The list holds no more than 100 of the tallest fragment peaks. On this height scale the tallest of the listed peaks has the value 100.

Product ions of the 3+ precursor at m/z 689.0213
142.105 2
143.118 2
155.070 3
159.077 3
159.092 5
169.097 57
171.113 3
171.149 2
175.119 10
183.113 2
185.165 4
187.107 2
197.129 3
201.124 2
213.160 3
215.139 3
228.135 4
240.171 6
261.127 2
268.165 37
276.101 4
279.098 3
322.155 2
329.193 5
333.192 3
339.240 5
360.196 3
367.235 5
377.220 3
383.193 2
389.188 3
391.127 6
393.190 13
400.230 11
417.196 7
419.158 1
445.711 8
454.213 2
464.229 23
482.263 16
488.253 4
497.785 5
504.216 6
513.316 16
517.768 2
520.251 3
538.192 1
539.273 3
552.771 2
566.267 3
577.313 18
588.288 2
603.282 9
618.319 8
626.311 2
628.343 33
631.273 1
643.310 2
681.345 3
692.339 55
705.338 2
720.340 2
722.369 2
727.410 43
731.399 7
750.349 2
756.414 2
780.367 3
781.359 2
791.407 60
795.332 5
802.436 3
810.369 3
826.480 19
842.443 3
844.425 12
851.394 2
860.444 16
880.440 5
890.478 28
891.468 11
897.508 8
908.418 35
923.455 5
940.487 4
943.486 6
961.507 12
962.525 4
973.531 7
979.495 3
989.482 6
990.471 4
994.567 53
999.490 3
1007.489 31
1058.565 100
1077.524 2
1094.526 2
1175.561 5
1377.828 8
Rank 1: VLM(ox)QDFTGVPAVVDLAAM(ox)R
Confidence: 99%
Precursor error: +1.8 ppm; Explained intensity: 79%; Cleavages seen: 17 of 18; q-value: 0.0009; Protein match: Aconitate hydratase A (acnA, Q9I3F5); Order not shown by the fragments: V1-L2
Peaks accounted for: 175.119 -> y1 +R | 322.155 -> y2 +M(ox) | 393.190 -> y3 +A | 464.229 -> y4 +A | 577.313 -> y5 +L | 692.339 -> y6 +D | 791.407 -> y7 +V | 890.478 -> y8 +V | 961.507 -> y9 +A | 1058.565 -> y10 +P | 213.160 -> b2 +VL | 360.196 -> b3 +M(ox) | 488.253 -> b4 +Q | 603.282 -> b5 +D | 750.349 -> b6 +F | 851.394 -> b7 +T | 908.418 -> b8 +G | 1007.489 -> b9 +V | 329.193 -> y3-CH4SO | 400.230 -> y4-CH4SO | 513.316 -> y5-CH4SO | 628.343 -> y6-CH4SO | 727.410 -> y7-CH4SO | 826.480 -> y8-CH4SO | 994.567 -> y10-CH4SO | 844.425 -> y16-H2O 2+ | 943.486 -> b9-CH4SO | 989.482 -> b9-H2O | 990.471 -> b9-NH3 | 185.165 -> a2 | 979.495 -> a9 | 143.118 -> internal AV-CO | 159.077 -> internal TG | 169.097 -> internal PA | 171.113 -> internal AV | 197.129 -> internal VP | 261.127 -> internal LM(ox) | 268.165 -> internal VPA | 276.101 -> internal M(ox)Q | 367.235 -> internal VPAV | 389.188 -> internal LM(ox)Q | 391.127 -> internal M(ox)QD | 482.263 -> internal PAVVD | 504.216 -> internal LM(ox)QD | 538.192 -> internal M(ox)QDF

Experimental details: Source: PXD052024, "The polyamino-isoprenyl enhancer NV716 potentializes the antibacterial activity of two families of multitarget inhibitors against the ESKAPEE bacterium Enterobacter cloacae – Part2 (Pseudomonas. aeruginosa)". The specimen is from Pseudomonas aeruginosa BWHPSA046. The sample: strain: PAO1; material: total cell lysate; extract: streptavidin enrichment of desthiobiotin-clicked proteins. Protease used: trypsin. Measurements were performed with Q Exactive Plus as the instrument. The software merged each recognised isotope cluster into one peak at charge 1.